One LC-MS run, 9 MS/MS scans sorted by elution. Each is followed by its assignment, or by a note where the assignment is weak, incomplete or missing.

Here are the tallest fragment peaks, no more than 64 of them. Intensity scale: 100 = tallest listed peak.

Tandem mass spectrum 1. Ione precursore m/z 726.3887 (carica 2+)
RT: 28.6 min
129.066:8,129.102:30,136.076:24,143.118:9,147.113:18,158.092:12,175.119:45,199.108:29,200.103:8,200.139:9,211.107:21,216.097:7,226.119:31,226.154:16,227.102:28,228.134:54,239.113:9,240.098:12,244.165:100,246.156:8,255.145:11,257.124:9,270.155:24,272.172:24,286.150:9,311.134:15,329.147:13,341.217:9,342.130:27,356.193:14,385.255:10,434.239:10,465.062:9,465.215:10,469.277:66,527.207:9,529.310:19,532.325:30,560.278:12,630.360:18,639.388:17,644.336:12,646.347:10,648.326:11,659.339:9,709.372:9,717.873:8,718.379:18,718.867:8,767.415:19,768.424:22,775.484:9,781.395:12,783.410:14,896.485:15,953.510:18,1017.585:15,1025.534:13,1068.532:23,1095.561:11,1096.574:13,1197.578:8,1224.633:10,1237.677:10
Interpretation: VQQAELH[+15.9949]TGSLPR
Assignment confidence: fair, 70%
Neutral mass: 1450.763 Da
Marked peaks: 175.119 -> y1, 272.172 -> y2, 385.255 -> y3, 529.310 -> y5, 630.360 -> y6, 783.410 -> y7, 1025.534 -> y9, 1096.574 -> y10, 1224.633 -> y11, 228.134 -> b2, 356.193 -> b3, 158.092 -> y1-17, 255.145 -> y2-17, 211.107 -> b2-17, 200.139 -> a2, 717.873 -> parent-17^2, 311.134 -> QAE-18 internal, 329.147 -> QAE internal

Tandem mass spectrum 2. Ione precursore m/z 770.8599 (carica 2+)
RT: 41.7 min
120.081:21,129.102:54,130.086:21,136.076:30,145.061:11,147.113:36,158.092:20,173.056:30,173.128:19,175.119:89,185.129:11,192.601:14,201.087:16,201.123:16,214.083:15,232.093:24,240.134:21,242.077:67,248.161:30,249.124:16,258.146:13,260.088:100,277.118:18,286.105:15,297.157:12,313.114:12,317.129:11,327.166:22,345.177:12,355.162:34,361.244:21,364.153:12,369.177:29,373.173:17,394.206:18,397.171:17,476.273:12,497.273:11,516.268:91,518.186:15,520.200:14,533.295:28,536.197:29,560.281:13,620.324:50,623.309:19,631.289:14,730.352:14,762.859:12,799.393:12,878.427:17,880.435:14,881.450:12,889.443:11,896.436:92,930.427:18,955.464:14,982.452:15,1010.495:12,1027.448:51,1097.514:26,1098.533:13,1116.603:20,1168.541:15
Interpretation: DGSLASNP[+15.9949]YSGDLTK
Assignment confidence: fair, 65%
Neutral mass: 1539.705 Da
Marked peaks: 147.113 -> y1, 248.161 -> y2, 361.244 -> y3, 476.273 -> y4, 533.295 -> y5, 620.324 -> y6, 896.436 -> y8, 1097.514 -> y10, 1168.541 -> y11, 173.056 -> b2, 260.088 -> b3, 373.173 -> b4, 129.102 -> y1-18, 130.086 -> y1-17, 516.268 -> y5-17, 878.427 -> y8-18, 242.077 -> b3-18, 355.162 -> b4-18, 145.061 -> a2, 232.093 -> a3, 345.177 -> a4, 173.128 -> SL-28 internal, 185.129 -> LA internal, 201.123 -> SL internal, 240.134 -> GSL-18 internal, 249.124 -> P[+15.9949]Y-28 internal, 258.146 -> GSL internal, 277.118 -> P[+15.9949]Y internal, 364.153 -> P[+15.9949]YS internal, 536.197 -> P[+15.9949]YSGD internal, 136.076 -> immonium Y

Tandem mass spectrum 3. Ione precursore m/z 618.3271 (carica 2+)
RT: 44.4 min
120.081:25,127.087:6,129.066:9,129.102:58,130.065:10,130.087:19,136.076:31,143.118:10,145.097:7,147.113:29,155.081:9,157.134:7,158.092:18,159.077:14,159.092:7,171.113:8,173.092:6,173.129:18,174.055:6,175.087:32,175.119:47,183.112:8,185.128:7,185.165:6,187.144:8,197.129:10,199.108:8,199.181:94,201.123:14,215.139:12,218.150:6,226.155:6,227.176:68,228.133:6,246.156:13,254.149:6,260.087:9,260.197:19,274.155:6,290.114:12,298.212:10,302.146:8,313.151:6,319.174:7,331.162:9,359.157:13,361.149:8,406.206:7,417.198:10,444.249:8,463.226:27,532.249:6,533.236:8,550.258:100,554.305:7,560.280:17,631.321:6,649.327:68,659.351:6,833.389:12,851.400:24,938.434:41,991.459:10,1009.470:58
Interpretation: LLASW[+15.9949]VSGSSGR
Assignment confidence: good, 90%
PTMs: oxidation on W5; Monoisotopic mass: 1234.6306 Da; Error: +7.3 ppm; Bond coverage: 9 of 11; Protein: Codanin-1 (CDAN1, Q8IWY9); Species: Homo sapiens; Neutral mass: 1234.640 Da; Order not shown by the fragments: S10-G11
Marked peaks: 175.119 -> y1, 319.174 -> y3, 406.206 -> y4, 463.226 -> y5, 550.258 -> y6, 649.327 -> y7, 851.400 -> y8, 938.434 -> y9, 1009.470 -> y10, 227.176 -> b2, 298.212 -> b3, 158.092 -> y1-17, 302.146 -> y3-17, 532.249 -> y6-18, 533.236 -> y6-17, 631.321 -> y7-18, 833.389 -> y8-18, 417.198 -> y8-18^2, 991.459 -> y10-18, 199.181 -> a2, 157.134 -> LA-28 internal, 159.077 -> AS internal, 185.128 -> LA internal, 290.114 -> SW[+15.9949] internal, 331.162 -> VSGS internal, 361.149 -> ASW[+15.9949] internal, 159.092 -> immonium W

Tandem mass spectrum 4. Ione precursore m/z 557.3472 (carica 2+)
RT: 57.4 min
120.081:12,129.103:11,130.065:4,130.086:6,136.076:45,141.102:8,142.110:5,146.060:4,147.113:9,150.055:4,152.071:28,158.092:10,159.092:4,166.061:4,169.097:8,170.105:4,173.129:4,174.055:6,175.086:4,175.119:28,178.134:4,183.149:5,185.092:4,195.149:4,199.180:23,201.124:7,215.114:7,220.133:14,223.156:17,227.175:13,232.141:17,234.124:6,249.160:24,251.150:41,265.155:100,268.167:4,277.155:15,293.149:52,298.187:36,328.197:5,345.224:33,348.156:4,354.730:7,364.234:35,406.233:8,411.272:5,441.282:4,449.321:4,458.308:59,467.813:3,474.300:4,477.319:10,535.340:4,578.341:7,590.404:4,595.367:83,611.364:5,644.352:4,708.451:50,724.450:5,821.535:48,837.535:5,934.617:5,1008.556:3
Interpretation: not identified
Neutral mass: 1112.680 Da

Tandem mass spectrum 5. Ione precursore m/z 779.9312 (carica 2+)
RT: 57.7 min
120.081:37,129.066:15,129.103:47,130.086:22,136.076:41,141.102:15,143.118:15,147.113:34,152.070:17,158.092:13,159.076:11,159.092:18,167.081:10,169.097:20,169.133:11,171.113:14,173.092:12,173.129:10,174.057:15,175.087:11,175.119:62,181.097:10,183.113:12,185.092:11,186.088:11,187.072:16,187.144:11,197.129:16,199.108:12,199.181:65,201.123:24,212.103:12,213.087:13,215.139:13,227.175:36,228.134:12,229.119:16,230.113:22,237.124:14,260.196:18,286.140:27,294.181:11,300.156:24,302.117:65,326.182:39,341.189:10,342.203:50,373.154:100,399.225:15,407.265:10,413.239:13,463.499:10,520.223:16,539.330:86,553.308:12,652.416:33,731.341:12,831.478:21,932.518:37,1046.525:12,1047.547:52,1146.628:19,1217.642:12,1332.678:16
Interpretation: unknown
Neutral mass: 1557.848 Da

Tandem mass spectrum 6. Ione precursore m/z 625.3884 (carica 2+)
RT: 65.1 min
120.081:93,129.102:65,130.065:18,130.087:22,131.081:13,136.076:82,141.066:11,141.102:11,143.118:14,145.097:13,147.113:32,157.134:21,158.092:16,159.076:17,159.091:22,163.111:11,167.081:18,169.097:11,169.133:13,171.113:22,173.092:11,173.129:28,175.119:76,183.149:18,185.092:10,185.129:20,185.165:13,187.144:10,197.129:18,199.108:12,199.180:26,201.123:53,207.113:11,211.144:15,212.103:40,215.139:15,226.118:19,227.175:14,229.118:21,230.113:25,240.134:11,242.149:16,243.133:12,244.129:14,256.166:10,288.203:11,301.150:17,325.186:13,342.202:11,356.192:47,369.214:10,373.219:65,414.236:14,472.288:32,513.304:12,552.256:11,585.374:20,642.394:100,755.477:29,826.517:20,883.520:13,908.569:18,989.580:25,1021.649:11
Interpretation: DILAVRPPQIK
Assignment confidence: speculative, 30%
Neutral mass: 1248.762 Da
Marked peaks: 147.113 -> y1, 908.569 -> y8, 1021.649 -> y9, 229.118 -> b2, 342.202 -> b3, 129.102 -> y1-18, 130.087 -> y1-17, 201.123 -> a2

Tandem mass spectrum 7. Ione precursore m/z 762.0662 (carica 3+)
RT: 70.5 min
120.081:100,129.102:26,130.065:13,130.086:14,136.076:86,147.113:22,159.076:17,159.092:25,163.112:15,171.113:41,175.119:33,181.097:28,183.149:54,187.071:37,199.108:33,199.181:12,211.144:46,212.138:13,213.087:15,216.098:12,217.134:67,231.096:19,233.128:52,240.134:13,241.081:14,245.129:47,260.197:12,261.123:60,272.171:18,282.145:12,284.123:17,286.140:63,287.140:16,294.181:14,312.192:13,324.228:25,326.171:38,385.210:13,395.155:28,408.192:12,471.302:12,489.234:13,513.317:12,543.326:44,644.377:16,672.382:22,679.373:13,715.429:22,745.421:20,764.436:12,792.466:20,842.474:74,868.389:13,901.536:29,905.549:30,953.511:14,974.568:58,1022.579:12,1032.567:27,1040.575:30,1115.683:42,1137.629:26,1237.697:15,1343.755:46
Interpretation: EATE[-18.0106]EQSALPTLMSVMLAKPR
Assignment confidence: speculative, 15%
Runners-up: EAT[-18.0106]EEQSALPTLMSVMLAKPR, speculative, 10%; E[-18.0106]ATEEQSALPTLMSVMLAKPR, speculative, 5%
Same sequence; the site is what is uncertain.
Neutral mass: 2283.177 Da
Marked peaks (first sequence): 175.119 -> y1, 272.171 -> y2, 471.302 -> y4, 715.429 -> y6, 901.536 -> y8, 1032.567 -> y9, 1343.755 -> y12, 672.382 -> y12^2, 764.436 -> y14^2, 284.123 -> b3-18, 395.155 -> b4-18

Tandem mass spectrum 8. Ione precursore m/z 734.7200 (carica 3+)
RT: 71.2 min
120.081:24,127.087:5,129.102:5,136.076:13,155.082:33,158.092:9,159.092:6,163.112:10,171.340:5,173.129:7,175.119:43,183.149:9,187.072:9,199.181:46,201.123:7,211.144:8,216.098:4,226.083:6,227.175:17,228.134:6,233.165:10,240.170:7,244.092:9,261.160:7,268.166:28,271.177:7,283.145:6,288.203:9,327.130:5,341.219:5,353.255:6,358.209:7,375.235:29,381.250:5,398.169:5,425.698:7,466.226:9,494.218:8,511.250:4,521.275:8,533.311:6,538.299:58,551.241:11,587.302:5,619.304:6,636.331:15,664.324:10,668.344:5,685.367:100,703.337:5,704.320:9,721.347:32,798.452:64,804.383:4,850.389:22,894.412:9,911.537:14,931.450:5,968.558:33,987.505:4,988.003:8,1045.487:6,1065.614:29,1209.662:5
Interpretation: LLNETLGEVGSPGLLFYSLR with an aluminium ion in place of three protons (+23.958 Da) (unlocalised)
Assignment confidence: good, 90%
Protein: Importin-4 (IPO4, Q8TEX9); Species: Homo sapiens; Neutral mass: 2201.138 Da
Marked peaks: 175.119 -> y1, 288.203 -> y2, 375.235 -> y3, 538.299 -> y4, 685.367 -> y5, 798.452 -> y6, 911.537 -> y7, 968.558 -> y8, 1065.614 -> y9, 533.311 -> y9^2, 1209.662 -> y11, 227.175 -> b2, 341.219 -> b3, 494.218 -> b4, 894.412 -> b8, 158.092 -> y1-17, 271.177 -> y2-17, 358.209 -> y3-17, 521.275 -> y4-17, 668.344 -> y5-17, 199.181 -> a2, 466.226 -> a4, 127.087 -> PG-28 internal, 155.082 -> PG internal, 173.129 -> SL-28 internal, 187.072 -> GE internal, 201.123 -> SL internal, 228.134 -> LN internal, 233.165 -> LF-28 internal, 261.160 -> LF internal, 268.166 -> PGL internal, 381.250 -> PGLL internal, 398.169 -> FYS internal, 120.081 -> immonium F, 136.076 -> immonium Y

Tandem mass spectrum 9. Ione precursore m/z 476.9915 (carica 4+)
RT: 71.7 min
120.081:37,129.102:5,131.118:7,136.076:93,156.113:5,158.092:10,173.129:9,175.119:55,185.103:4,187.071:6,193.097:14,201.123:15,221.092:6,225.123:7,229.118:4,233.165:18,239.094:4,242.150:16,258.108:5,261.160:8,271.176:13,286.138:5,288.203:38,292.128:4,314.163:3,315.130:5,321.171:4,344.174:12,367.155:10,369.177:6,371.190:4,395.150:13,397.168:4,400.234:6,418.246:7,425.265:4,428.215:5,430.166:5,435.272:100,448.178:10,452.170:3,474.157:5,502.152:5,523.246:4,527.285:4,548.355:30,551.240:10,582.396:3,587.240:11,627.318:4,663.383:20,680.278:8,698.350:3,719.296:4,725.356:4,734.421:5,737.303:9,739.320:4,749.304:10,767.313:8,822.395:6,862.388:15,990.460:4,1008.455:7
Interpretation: IQEGVESLAGYADIFLR with an aluminium ion in place of three protons (+23.958 Da); the site is not settled
Assignment confidence: good, 90%
Protein: Propionyl-CoA carboxylase beta chain, mitochondrial (PCCB, P05166); Species: Homo sapiens; Neutral mass: 1903.937 Da
Marked peaks: 175.119 -> y1, 288.203 -> y2, 435.272 -> y3, 548.355 -> y4, 663.383 -> y5, 734.421 -> y6, 242.150 -> b2, 395.150 -> b3, 452.170 -> b4, 551.240 -> b5, 680.278 -> b6, 767.313 -> b7, 1008.455 -> b10, 158.092 -> y1-17, 271.176 -> y2-17, 418.246 -> y3-17, 225.123 -> b2-17, 749.304 -> b7-18, 862.388 -> b8-18, 367.155 -> a3, 523.246 -> a5, 739.320 -> a7, 173.129 -> SL-28 internal, 187.071 -> AD internal, 193.097 -> GY-28 internal, 201.123 -> SL internal, 221.092 -> GY internal, 229.118 -> VE internal, 233.165 -> IF-28 internal, 261.160 -> IF internal, 286.138 -> GVE internal, 292.128 -> AGY internal, 120.081 -> immonium F, 136.076 -> immonium Y

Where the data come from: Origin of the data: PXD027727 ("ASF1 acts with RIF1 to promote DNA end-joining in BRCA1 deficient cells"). The specimen is from Homo sapiens. Recorded for this sample: strain: HEK293T; material: cells; genotype: overexpression of SFB-tagged ASF1B; treatment: bait: SFB-ASF1B; extract: tandem affinity purification. Protease for the digest: trypsin. Measured on Q Exactive HF (HCD).